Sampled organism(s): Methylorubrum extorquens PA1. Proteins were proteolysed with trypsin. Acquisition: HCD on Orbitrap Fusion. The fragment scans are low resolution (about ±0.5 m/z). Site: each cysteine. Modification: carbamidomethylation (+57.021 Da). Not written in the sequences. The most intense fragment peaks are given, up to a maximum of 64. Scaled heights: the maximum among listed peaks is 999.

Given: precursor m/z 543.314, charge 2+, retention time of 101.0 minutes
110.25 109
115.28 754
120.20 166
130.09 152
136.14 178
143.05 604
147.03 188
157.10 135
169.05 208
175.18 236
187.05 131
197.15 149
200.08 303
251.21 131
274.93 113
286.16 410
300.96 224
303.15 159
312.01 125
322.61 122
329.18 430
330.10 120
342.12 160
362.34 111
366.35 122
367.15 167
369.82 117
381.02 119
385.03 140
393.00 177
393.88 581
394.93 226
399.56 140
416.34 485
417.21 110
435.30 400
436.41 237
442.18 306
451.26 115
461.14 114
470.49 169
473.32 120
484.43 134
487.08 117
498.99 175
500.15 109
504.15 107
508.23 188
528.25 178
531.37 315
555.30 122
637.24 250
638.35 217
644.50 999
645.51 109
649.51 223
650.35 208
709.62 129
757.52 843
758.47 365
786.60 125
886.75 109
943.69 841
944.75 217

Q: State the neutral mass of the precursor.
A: Subtract 1.00728 from the m/z and multiply the result by 2: 1084.613 Da.

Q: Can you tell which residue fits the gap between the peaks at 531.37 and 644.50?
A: A difference of 113.13 is observed; it matches leucine or isoleucine (L/I), residue mass 113.08.

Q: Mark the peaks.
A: 147.03 [y_1+ +K] | 303.15 [y_3+ +GV] | 416.34 [y_4+ +L] | 531.37 [y_5+ +D] | 644.50 [y_6+ +I] | 757.52 [y_7+ +L] | 886.75 [y_8+ +E] | 943.69 [y_9+ +G] | 143.05 [b_1+ +(carb)-V] | 200.08 [b_2+ +G] | 329.18 [b_3+ +E] | 442.18 [b_4+ +L] | 555.30 [b_5+ +I] | 130.09 [y_1-NH3+] | 115.28 [a_1+] | 417.21 [y_4+ isotope] | 645.51 [y_6+ isotope] | 758.47 [y_7+ isotope] | 944.75 [y_9+ isotope]

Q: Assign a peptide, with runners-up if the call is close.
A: (carb)-VGELIDLGVK [good, 90%]

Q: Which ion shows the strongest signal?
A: The ion y_6+ accounts for m/z 644.50: the last 6 residues (IDLGVK), charge 1+.

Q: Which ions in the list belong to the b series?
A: b1, b2, b3, b4 and b5.